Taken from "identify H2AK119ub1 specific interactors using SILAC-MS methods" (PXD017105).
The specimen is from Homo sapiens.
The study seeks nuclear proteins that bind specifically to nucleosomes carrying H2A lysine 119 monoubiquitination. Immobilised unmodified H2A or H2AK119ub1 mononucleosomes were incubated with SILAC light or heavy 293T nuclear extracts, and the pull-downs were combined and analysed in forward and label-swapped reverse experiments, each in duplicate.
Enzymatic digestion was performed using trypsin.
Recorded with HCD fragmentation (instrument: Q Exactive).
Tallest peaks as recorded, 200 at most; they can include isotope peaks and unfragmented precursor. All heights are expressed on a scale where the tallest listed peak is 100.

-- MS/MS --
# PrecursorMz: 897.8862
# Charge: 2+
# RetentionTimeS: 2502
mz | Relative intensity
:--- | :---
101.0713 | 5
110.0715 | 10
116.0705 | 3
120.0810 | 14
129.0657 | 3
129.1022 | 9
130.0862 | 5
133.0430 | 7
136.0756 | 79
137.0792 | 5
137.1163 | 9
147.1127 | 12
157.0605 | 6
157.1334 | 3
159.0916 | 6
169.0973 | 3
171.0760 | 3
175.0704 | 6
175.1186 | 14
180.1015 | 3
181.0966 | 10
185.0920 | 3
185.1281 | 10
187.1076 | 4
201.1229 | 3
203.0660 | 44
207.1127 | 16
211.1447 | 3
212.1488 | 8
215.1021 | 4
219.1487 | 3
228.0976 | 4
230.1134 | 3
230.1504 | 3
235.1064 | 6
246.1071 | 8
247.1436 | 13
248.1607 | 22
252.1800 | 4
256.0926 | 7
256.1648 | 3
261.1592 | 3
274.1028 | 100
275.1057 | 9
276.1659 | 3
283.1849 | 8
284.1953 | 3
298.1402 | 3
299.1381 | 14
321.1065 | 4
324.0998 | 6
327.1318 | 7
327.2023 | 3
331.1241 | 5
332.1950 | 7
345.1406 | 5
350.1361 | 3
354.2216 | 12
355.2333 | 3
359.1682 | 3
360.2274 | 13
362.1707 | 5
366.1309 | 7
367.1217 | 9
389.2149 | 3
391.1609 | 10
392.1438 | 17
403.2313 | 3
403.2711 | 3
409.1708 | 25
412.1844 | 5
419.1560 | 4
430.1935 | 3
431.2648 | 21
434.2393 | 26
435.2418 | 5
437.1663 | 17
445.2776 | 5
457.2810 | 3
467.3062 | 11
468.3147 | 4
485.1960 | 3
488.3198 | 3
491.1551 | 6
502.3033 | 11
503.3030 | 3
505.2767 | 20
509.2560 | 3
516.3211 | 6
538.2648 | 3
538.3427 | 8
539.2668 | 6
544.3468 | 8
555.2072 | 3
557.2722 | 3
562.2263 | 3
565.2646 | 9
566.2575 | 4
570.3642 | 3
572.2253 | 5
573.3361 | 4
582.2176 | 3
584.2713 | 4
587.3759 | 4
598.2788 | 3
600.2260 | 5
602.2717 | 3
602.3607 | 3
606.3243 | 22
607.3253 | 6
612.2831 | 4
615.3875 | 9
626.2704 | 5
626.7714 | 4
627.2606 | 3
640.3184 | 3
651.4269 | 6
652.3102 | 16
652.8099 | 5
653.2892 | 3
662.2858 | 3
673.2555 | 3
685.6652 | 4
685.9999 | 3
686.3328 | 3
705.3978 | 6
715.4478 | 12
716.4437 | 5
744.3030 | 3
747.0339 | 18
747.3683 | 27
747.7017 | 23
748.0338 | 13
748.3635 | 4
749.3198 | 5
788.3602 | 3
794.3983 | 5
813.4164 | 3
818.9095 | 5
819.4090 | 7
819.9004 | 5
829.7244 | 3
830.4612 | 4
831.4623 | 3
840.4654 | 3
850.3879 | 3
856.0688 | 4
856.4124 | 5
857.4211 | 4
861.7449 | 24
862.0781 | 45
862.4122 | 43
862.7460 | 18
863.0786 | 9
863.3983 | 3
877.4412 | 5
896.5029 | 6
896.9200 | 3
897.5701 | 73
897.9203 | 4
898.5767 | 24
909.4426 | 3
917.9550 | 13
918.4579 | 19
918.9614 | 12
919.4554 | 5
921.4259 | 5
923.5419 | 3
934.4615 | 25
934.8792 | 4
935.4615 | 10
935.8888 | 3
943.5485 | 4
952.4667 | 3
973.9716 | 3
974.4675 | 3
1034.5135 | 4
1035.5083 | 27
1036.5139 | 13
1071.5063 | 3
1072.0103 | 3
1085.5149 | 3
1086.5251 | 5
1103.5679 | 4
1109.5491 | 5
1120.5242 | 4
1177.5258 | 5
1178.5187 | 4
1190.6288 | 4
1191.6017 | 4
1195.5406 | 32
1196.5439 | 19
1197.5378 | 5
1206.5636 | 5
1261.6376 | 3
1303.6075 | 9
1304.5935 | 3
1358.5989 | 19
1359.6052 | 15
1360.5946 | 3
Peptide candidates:
1) SDAYYC(+57.02)TGD(+57.02)VTAWTK, high
Mods: carbamidomethylation on C6 and carbamidomethylation on D9
Error: +0.7 ppm
Explained intensity: 37%
Backbone bonds with an ion: 13 of 14
Species: Homo sapiens
Neutral mass: 1793.758 Da
Order not fixed by the main ion series: S1-D2
Annotated peaks: y1 at 147.1127, y2 at 248.1607, y3 at 434.2393, y4 at 505.2767, y5 at 606.3243, y6 at 705.3978, y7 at 877.4412, y8 at 934.4615, y9 at 1035.5083, y10 at 1195.5406, y10++ at 598.2788, y11 at 1358.5989, b2 at 203.0660, b3 at 274.1028, b4 at 437.1663, b5 at 600.2260, y1-H2O at 129.1022, y1-NH3 at 130.0862, y2-H2O at 230.1504, y9-H2O++ at 509.2560, y10-H2O at 1177.5258, b3-H2O at 256.0926, b4-H2O at 419.1560, b5-H2O at 582.2176, a2 at 175.0704, a3 at 246.1071, a4 at 409.1708, internal TGD(+57.02) at 331.1241, internal DAY at 350.1361, internal TAW at 359.1682, internal TGD(+57.02)V at 430.1935, internal C(+57.02)TGD(+57.02) at 491.1551, immonium C(cam) at 133.0430, immonium Y at 136.0756, immonium W at 159.0916, immonium Y M+1 at 137.0792, b3 M+1 at 275.1057, y3 M+1 at 435.2418, y5 M+1 at 607.3253, y8 M+1 at 935.4615, y9 M+1 at 1036.5139, y10 M+1 at 1196.5439, y10 M+2 at 1197.5378, y11 M+1 at 1359.6052